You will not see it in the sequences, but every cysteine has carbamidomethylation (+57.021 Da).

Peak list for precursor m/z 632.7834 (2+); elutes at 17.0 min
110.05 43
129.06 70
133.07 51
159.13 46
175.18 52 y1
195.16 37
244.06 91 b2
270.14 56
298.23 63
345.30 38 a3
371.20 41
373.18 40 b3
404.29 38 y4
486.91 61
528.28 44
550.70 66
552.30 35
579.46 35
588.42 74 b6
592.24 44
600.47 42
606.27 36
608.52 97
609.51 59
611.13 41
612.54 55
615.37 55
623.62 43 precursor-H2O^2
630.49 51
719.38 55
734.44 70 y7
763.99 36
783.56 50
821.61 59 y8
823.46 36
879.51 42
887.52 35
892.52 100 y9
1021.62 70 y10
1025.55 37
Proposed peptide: DQEASGCLGATR
Probability: 0.99
Modified residues: only the fixed ones | Molecular formula: C48H81N17O21S | Mass error: +0.7 ppm | Share of listed intensity explained: 32% | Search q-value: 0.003 | Protein's organism: Toxoplasma gondii | Precursor neutral mass: 1263.552 Da | Order taken from the database: D1-Q2, C7-L8, G9-T11

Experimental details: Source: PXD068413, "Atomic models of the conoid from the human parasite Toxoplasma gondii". The sample originates from Toxoplasma gondii. The proteins were cleaved with trypsin. Instrument: Orbitrap Eclipse. Fragment m/z values are accurate only to about 0.5.